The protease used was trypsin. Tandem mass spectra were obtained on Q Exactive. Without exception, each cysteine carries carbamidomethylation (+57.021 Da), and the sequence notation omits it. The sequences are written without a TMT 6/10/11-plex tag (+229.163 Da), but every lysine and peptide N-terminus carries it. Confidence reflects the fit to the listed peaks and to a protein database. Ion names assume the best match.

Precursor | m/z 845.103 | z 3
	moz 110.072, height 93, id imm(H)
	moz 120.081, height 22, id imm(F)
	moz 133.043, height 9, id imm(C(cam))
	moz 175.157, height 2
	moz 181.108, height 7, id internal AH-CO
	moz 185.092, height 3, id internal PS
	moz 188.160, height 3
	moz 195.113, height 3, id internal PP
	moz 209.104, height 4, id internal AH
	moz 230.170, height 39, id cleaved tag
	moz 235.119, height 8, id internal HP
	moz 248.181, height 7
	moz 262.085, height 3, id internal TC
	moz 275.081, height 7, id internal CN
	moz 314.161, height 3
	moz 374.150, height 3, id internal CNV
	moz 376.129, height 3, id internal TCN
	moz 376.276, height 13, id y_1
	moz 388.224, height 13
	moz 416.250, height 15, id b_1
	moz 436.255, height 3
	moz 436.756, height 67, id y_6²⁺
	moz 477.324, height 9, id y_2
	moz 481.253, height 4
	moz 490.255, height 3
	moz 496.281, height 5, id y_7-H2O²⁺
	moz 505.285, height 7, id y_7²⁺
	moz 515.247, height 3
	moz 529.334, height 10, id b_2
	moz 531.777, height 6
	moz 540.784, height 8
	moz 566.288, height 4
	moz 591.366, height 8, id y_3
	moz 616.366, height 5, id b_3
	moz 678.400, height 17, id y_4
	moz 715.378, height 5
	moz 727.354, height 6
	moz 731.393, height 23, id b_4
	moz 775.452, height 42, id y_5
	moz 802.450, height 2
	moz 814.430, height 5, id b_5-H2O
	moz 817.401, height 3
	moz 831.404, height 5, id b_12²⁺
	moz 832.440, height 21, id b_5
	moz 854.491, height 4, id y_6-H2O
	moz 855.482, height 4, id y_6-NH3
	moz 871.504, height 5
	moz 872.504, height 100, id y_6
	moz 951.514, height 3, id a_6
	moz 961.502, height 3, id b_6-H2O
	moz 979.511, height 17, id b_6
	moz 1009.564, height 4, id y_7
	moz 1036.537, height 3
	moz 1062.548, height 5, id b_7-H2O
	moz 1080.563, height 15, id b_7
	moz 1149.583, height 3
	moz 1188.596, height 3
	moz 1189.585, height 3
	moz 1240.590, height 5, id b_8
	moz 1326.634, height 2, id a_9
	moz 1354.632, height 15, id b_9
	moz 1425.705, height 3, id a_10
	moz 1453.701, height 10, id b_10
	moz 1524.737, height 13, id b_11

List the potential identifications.
WLSDTFTCNVAHPPSNTK
Confidence: confident, 99%
Could also be: none

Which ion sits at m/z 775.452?
Assignment for m/z 775.452: y_5, i.e. the last 5 residues (PSNTK), charge 1+.

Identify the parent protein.
IgG constant region (A0A291NHF4), residues 106 to 123; the same sequence is also encoded elsewhere (other genes: 13).

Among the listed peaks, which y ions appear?
y1, y2, y3, y4, y5, y6 and y7.

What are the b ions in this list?
b1, b2, b3, b4, b5, b6, b7, b8, b9, b10, b11 and b12.